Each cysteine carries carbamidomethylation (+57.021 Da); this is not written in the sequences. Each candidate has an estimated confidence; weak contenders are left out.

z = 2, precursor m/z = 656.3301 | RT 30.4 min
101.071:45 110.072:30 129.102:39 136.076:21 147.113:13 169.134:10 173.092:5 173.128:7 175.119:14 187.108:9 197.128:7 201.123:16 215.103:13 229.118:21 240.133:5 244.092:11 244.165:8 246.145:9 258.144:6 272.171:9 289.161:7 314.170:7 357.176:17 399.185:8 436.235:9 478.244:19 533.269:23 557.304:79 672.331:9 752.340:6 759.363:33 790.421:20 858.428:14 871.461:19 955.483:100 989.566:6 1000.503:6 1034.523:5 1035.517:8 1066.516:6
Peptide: LDQPVSDPTSPR (secure, 99%)
Bond coverage: 8 of 11 | Taxon: Nasonia vitripennis | Residues whose order the peaks leave open: L1-D2, P8-S10
Explained peaks:
955.483,y9
557.304,y5
101.071,immonium Q
759.363,y7
533.269,y10-H2O^2
229.118,b2
478.244,y9^2
357.176,b3
201.123,a2
858.428,y8
175.119,y1
244.092,internal DQ
169.134,internal PV-CO
672.331,y6
272.171,y2
187.108,internal VS
399.185,internal PVSD
197.128,internal PV
1066.516,y10-NH3

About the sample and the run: Origin (species): Nasonia vitripennis. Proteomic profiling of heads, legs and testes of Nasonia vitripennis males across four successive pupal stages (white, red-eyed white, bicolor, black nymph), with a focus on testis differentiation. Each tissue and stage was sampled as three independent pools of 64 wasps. The peptides result from digestion with trypsin. MS/MS acquired on Q Exactive HF.